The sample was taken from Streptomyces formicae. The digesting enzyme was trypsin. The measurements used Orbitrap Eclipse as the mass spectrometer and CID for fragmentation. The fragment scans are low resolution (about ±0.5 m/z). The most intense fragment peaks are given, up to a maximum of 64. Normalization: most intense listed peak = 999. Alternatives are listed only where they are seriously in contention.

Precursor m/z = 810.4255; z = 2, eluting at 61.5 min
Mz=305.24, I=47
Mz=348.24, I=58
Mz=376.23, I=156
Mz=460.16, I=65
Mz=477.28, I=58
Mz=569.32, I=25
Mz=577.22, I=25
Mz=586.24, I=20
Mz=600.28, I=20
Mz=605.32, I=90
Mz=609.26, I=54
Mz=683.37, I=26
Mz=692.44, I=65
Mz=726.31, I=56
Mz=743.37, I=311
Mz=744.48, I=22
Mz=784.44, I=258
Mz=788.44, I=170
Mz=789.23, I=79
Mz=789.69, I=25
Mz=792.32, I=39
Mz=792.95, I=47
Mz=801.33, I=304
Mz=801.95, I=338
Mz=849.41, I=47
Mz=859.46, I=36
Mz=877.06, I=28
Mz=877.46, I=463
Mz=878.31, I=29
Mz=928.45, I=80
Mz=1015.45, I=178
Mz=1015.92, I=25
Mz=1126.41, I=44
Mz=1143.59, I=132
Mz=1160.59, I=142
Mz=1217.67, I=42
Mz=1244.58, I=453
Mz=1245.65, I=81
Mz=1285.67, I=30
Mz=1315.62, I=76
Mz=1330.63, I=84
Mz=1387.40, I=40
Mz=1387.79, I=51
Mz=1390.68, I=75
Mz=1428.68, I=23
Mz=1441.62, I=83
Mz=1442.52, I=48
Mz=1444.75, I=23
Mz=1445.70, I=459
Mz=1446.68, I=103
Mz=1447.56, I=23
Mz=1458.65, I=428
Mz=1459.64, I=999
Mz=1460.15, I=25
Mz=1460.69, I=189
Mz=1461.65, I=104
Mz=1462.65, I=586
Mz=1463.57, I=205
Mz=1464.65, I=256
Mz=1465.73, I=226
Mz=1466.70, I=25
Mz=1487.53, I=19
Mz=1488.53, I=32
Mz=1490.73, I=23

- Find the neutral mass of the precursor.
  1618.836 Da. Working: subtract the proton mass 1.00728 from the m/z, then multiply by 2.

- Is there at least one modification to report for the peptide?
  Yes. To be listed: a TMTpro tag on the N-terminus.

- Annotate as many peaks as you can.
  y4 at 460.16, y6 +PW at 743.37, y8 +NA at 928.45, y9 +S at 1015.45, y11 +TQ at 1244.58, b1 +(tmtpro)-A at 376.23, b2 +T at 477.28, b3 +Q at 605.32, b4 +S at 692.44, b6 +NA at 877.46, b8 +PW at 1160.59, b9 +G at 1217.67, b10 +L at 1330.63, b11 +D at 1445.70, y6-NH3 at 726.31, y10-NH3 at 1126.41, b5-H2O at 788.44, b6-H2O at 859.46, b11-NH3 at 1428.68, a1 at 348.24, a6 at 849.41, y10 or b8-NH3 at 1143.59, parent-H2O 2+ at 801.33, y6 isotope at 744.48, b6 isotope at 878.31, y11 isotope at 1245.65, b11 isotope at 1446.68

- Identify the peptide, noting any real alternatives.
  (tmtpro)-ATQSNAPWGLDR
Posterior probability: 99%
Not ruled out: none in contention

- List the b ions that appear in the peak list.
  b1, b2, b3, b4, b6, b8, b9, b10 and b11.